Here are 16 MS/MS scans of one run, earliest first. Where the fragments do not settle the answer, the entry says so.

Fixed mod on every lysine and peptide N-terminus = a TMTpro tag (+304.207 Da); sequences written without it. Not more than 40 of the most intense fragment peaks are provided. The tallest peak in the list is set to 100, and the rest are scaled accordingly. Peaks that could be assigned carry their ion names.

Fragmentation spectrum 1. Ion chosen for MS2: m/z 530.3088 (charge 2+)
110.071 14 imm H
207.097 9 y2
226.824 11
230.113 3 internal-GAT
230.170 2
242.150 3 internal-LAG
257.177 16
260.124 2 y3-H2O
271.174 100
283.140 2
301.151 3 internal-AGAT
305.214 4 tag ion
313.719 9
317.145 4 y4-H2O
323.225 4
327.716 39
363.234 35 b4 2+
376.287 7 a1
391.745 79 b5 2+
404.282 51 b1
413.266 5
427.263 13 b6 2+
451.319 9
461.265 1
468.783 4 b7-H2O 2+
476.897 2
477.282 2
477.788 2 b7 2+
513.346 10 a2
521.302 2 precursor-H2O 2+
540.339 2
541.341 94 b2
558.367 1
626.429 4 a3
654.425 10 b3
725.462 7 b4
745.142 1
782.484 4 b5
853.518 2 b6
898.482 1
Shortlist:
1. VHLAGATS	secure, 99%
Mods: only the fixed ones | Observed mass: 1058.603 Da

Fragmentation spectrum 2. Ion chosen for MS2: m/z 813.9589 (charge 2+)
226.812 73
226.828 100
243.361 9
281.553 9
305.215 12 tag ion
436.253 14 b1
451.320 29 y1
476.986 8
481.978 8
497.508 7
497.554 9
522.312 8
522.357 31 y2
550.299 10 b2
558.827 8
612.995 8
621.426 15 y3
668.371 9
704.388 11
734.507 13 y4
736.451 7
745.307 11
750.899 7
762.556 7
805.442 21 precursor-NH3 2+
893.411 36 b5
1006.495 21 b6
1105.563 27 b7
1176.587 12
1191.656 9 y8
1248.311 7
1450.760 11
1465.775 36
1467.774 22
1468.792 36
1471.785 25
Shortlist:
1. MNNNDLVAK	secure, 99%
Mods: only the fixed ones | Observed mass: 1625.903 Da

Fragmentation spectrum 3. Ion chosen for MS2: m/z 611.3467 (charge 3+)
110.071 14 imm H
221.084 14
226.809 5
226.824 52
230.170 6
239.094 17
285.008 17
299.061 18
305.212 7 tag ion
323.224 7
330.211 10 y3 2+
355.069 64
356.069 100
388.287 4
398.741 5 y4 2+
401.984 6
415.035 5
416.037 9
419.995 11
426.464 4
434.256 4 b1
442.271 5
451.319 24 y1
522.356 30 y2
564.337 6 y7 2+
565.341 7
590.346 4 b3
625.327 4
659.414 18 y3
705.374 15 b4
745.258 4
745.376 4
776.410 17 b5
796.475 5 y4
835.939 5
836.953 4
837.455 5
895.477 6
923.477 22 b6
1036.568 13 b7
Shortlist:
1. EGVDAFIHHAK	secure, 99%
Mods: only the fixed ones | Observed mass: 1831.018 Da

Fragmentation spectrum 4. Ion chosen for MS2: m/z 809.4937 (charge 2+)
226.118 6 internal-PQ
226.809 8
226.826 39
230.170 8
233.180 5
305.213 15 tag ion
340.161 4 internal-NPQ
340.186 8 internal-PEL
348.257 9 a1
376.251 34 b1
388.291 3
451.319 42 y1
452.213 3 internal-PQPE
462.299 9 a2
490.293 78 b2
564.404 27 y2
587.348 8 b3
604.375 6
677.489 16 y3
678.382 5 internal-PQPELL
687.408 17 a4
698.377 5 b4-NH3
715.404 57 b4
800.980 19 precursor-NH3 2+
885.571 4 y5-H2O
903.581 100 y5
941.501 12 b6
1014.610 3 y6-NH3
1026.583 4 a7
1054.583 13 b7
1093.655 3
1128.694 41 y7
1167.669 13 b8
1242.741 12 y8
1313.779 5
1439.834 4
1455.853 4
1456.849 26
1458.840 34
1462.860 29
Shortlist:
1. ANPQPELLK	secure, 99%
Mods: only the fixed ones | Observed mass: 1616.973 Da

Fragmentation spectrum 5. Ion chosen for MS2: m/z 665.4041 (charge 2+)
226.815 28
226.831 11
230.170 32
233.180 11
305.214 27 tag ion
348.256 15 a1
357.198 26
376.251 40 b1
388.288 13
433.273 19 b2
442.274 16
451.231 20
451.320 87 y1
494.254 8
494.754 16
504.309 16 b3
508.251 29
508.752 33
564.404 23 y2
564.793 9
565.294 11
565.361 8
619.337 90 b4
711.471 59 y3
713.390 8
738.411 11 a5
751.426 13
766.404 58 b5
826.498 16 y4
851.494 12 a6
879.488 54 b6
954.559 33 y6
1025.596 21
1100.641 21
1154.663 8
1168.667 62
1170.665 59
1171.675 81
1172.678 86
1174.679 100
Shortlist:
1. AGADFIK	secure, 99%
Mods: only the fixed ones | Observed mass: 1328.794 Da

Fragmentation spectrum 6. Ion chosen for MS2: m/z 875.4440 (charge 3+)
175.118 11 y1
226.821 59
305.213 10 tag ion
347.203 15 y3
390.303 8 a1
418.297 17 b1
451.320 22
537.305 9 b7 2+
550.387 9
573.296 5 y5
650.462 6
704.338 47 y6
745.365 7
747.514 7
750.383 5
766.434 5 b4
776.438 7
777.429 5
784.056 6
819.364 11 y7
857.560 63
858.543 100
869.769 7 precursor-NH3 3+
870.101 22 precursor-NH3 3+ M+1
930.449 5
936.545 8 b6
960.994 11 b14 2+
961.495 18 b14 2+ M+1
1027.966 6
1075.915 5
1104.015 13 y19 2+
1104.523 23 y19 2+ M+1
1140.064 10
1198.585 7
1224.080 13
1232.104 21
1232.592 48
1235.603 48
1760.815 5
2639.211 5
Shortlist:
1. IYGQAVHFVNTRDDMPEATR	probable, 90%
Mods: only the fixed ones | Observed mass: 2623.310 Da

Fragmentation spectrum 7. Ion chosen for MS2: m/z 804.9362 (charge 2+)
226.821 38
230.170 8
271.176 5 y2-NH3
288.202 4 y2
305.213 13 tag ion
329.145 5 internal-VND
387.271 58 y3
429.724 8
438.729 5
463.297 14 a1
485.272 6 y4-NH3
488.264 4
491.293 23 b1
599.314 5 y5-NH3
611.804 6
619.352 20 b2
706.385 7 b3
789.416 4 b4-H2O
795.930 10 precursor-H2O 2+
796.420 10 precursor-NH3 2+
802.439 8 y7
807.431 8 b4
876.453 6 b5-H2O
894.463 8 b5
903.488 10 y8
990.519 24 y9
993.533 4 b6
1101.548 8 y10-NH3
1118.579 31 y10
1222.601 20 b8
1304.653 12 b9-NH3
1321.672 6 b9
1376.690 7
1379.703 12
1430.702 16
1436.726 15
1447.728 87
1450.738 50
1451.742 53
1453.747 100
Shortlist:
1. WQSTSVNDVLR	secure, 99%
Mods: only the fixed ones | Observed mass: 1607.858 Da

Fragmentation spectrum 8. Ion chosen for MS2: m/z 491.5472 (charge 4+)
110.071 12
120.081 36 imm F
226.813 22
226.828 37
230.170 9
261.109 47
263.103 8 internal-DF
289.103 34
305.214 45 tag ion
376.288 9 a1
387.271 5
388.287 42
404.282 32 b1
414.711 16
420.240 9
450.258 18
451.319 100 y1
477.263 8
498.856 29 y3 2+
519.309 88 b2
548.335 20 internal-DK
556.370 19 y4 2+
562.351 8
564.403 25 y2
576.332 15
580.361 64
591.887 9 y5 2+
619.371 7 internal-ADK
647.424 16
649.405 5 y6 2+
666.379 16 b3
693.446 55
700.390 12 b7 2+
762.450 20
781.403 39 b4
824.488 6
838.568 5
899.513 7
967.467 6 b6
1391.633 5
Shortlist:
1. VDFDADKLK	secure, 99%
Mods: only the fixed ones | Observed mass: 1962.160 Da

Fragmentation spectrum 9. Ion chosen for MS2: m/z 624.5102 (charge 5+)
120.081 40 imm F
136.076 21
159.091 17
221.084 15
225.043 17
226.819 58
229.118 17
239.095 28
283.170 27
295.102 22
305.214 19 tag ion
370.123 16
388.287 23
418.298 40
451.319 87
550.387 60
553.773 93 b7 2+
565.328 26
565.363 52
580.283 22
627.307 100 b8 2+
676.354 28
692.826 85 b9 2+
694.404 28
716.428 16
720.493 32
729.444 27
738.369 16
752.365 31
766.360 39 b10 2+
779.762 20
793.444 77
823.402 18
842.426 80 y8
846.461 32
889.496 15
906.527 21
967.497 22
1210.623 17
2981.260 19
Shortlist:
1. RGTENEDFMFLNLGPNHPSAHGAFR	uncertain, 60%
2. something else	uncertain, 40%
Observed mass: 3117.515 Da

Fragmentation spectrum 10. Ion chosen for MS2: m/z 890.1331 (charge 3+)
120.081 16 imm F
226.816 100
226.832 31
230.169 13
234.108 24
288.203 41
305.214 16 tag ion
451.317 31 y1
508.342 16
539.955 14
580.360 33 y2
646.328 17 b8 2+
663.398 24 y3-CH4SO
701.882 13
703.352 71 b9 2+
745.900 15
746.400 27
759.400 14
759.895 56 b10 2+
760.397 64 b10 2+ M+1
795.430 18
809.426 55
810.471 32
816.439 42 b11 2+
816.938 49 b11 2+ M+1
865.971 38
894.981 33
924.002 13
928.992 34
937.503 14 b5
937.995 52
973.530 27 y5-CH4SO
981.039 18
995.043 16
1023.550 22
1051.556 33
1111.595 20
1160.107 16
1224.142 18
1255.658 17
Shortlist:
1. RYPSEPQENLLYFM(ox)EK	probable, 90%
Mods: oxidation on M14 | Observed mass: 2667.377 Da

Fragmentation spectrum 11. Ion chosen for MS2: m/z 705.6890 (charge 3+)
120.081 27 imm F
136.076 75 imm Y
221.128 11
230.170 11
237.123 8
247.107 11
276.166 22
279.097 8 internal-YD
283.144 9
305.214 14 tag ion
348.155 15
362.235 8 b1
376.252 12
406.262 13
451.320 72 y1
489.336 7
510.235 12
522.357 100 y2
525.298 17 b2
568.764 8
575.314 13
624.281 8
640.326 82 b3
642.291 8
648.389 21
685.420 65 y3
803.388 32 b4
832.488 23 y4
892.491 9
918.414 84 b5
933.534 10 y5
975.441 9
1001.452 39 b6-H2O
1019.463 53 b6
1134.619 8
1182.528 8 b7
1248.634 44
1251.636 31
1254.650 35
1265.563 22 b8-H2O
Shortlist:
1. GYDYDTYTFYAK	secure, 99%
Mods: only the fixed ones | Observed mass: 2114.045 Da

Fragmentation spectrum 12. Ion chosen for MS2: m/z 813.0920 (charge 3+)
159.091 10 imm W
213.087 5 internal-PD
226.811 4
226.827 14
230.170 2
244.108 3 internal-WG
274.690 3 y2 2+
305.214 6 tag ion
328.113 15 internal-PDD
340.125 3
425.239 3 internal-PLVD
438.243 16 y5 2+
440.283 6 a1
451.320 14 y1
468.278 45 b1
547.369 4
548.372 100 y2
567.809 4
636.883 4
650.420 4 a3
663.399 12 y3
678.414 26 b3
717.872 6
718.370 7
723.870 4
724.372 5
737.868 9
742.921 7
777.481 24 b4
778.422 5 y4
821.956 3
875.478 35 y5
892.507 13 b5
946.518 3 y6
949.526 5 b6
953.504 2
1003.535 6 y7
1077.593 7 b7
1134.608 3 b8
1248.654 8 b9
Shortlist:
1. YPLVDGQGNWGAPDDPK	secure, 99%
Mods: only the fixed ones | Observed mass: 2436.254 Da

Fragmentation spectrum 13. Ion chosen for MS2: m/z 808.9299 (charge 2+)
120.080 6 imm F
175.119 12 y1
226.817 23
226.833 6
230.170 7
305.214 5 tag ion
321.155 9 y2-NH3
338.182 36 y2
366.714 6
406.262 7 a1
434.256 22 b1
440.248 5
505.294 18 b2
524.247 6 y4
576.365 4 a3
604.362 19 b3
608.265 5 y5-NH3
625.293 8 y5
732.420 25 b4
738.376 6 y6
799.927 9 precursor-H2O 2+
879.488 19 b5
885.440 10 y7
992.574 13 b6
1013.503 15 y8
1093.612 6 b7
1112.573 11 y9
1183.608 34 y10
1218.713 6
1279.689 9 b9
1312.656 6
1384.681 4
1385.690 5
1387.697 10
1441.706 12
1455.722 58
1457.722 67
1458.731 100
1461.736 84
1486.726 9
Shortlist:
1. EAVQFLTGEYR	secure, 99%
Mods: only the fixed ones | Observed mass: 1615.845 Da

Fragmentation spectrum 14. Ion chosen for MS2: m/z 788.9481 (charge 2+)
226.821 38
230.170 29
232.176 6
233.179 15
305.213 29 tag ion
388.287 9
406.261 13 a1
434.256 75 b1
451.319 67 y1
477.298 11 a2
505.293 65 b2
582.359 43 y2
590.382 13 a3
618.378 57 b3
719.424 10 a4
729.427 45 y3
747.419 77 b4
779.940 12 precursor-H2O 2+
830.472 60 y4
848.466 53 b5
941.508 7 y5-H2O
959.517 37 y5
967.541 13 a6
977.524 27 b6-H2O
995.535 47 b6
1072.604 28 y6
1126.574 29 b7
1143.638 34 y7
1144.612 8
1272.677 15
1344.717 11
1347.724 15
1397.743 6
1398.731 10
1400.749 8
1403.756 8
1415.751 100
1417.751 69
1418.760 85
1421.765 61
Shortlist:
1. EALETFMK	secure, 99%
Mods: only the fixed ones | Observed mass: 1575.882 Da

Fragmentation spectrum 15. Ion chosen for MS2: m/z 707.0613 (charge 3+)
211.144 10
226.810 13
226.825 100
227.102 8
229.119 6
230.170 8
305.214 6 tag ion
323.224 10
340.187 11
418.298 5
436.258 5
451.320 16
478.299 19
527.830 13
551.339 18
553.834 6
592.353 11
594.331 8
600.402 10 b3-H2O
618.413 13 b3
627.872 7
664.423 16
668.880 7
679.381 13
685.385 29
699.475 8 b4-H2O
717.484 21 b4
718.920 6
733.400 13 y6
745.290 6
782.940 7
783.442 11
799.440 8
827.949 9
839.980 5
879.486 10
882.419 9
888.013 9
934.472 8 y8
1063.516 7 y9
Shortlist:
1. VLTVPELESNPQYVAR	probable, 90%
Mods: only the fixed ones | Observed mass: 2118.162 Da

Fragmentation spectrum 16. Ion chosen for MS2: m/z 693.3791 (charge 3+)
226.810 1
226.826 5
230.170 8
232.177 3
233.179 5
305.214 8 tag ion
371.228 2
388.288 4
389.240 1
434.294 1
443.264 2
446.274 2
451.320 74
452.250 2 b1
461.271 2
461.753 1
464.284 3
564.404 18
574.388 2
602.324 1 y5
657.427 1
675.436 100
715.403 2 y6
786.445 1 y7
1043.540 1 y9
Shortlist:
1. M(ox)LQQTIEQALLEQGR	probable, 90%
Mods: oxidation on M1 | Observed mass: 2077.115 Da

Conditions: Protease for the digest: trypsin. Measured on Orbitrap Fusion Lumos.